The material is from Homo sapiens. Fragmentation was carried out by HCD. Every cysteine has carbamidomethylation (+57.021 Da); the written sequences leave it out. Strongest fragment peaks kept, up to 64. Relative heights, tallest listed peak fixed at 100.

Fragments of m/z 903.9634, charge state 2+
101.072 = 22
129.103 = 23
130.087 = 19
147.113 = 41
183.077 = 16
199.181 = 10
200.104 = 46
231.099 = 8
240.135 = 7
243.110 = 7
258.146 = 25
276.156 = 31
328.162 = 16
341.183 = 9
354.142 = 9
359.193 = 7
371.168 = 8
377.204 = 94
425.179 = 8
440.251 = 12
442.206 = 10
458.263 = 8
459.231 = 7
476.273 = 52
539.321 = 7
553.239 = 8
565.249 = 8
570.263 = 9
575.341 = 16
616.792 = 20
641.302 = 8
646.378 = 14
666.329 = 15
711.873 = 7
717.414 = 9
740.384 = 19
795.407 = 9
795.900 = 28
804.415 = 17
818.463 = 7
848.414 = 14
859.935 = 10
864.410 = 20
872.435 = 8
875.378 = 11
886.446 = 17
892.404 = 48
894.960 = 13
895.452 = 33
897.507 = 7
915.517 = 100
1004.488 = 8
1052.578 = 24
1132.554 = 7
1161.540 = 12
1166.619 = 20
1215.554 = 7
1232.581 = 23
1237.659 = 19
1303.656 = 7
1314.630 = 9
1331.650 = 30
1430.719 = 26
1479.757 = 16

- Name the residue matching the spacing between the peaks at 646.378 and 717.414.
  Here the gap is 71.036, a match for alanine (A) with its residue mass of 71.037.

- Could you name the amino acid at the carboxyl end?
  It is lysine (K).

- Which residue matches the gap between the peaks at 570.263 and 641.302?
  Peak-to-peak difference 71.039; matches alanine (A), residue mass 71.037.

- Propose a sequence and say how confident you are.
  AQQGGQANHPTAAVVTEK
ID confidence: high, 90%

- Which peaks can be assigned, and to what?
  immonium Q: 101.07
y1-H2O: 129.10
y1-NH3: 130.09
y1: 147.11
b2-NH3: 183.08
b2: 200.10
internal-TE: 231.10
internal-QGG: 243.11
y2-H2O: 258.15
y2: 276.16
b3: 328.16
internal-PTAA: 341.18
y3-H2O: 359.19
internal-QQGG: 371.17
y3: 377.20
b5-NH3: 425.18
internal-PTAAV: 440.25
b5: 442.21
y9 2+: 458.26
y4: 476.27
internal-PTAAVV: 539.32
b6-NH3: 553.24
b6: 570.26
y5: 575.34
b13 2+: 616.79
b7: 641.30
y6: 646.38
b14 2+: 666.33
y14 2+: 711.87
y7: 717.41
y15 2+: 740.38
y16-H2O 2+: 795.41
y16-NH3 2+: 795.90
y16 2+: 804.42
y8: 818.46
y17-NH3 2+: 859.94
a9: 864.41
b9-NH3: 875.38
b9: 892.40
parent-H2O 2+: 894.96
parent-NH3 2+: 895.45
y9-H2O: 897.51
y9: 915.52
y10: 1052.58
b12: 1161.54
y11: 1166.62
b13-NH3: 1215.55
b13: 1232.58
y12: 1237.66
a14: 1303.66
b14-NH3: 1314.63
b14: 1331.65
b15: 1430.72
y15: 1479.76

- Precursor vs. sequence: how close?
  The deviation from the calculated m/z of 903.9583 is +5.7 ppm.

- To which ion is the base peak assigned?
  The peak at m/z 915.517 is y9: the last 9 residues (PTAAVVTEK), charge 1+.

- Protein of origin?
  Signal transducer and activator of transcription 3 (STAT3, P40763), residues 123 to 140.

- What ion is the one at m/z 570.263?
  Assignment for m/z 570.263: b6, i.e. the first 6 residues (AQQGGQ), charge 1+.